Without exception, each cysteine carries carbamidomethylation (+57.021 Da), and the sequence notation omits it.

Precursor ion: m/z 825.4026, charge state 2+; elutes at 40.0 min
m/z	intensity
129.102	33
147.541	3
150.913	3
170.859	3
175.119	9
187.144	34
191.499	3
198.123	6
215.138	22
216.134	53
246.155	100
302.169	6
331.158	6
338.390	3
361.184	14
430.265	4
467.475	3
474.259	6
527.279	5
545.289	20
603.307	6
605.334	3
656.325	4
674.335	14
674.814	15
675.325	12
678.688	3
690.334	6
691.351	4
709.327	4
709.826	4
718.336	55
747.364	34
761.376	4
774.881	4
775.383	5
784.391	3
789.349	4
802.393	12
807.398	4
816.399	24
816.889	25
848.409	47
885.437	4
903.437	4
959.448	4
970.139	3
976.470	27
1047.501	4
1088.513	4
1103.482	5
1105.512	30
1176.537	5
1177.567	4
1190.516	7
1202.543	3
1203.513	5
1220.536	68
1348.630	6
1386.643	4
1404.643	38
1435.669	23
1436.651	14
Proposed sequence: TLSKDEQTGSEIDAR 0.99
Modifications: none
Precursor mass error: +0.1 ppm
Explained intensity: 87%
Bonds covered: 14 of 14
Neutral mass: 1648.791 Da
Order taken from the database: none
Peak labels:
175.119: y1
187.144: a2
198.123: SK-H2O internal
215.138: b2
216.134: SK internal
246.155: y2
302.169: b3
331.158: SKD internal
361.184: y3
430.265: b4
474.259: y4
527.279: b5-H2O
545.289: b5
603.307: y5
656.325: b6-H2O
674.335: b6
674.814: y12²⁺
690.334: y6
709.327: y13-H2O²⁺
709.826: y13-NH3²⁺
718.336: y13²⁺
747.364: y7
774.881: y14²⁺
775.383: y14²⁺ isotope
784.391: b7-H2O
802.393: b7
816.399: prec-H2O²⁺
816.889: prec-NH3²⁺
848.409: y8
885.437: b8-H2O
903.437: b8
959.448: y9-NH3
976.470: y9
1047.501: b10
1105.512: y10
1176.537: b11
1202.543: y11-H2O
1203.513: y11-NH3
1220.536: y11
1348.630: y12
1386.643: b13-H2O
1404.643: b13
1435.669: y13

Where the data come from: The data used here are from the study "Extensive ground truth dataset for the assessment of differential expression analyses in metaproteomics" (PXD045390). The digest was prepared with trypsin. The measurements used Orbitrap Exploris 480 as the mass spectrometer and HCD for fragmentation.